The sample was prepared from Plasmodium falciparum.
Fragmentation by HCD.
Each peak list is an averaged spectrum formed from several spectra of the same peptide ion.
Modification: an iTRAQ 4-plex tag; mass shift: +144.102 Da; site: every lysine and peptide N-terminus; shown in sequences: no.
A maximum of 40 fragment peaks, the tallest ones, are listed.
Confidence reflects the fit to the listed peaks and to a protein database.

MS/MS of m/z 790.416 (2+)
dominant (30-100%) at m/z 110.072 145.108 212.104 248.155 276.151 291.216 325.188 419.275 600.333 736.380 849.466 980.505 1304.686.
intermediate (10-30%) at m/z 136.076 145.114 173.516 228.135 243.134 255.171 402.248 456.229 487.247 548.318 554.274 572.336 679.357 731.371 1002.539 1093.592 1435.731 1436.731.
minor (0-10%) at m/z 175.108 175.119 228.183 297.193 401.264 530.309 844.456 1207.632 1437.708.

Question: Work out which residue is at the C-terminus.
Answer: Lysine, i.e. K.

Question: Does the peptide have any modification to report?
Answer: Negative.

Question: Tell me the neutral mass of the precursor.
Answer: Multiplying (m/z − 1.00728) by 2 gives a neutral mass of 1578.817 Da.

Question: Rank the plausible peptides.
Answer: MPNIMIGMEQK
Estimated confidence: 99%

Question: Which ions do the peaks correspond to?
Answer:
- y5, 736.38
- tag ion, 145.11
- y10, 1304.69
- b1, 276.15
- y1, 291.22
- PNI internal, 325.19
- PN internal, 212.10
- y7, 980.51
- y6, 849.47
- a1, 248.16
- b4, 600.33
- y2, 419.28
- y3, 548.32
- b3, 487.25
- PNIM internal, 456.23
- y2-NH3, 402.25
- b5, 731.37
- y4, 679.36
- a4, 572.34
- NI internal, 228.14
- y8, 1093.59
- b6, 844.46
- y2-H2O, 401.26
- y9, 1207.63
- y3-H2O, 530.31

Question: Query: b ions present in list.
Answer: b1, b3, b4, b5 and b6.

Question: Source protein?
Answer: Actin-2 (ACT2, Q8ILW9), residues 40 to 50.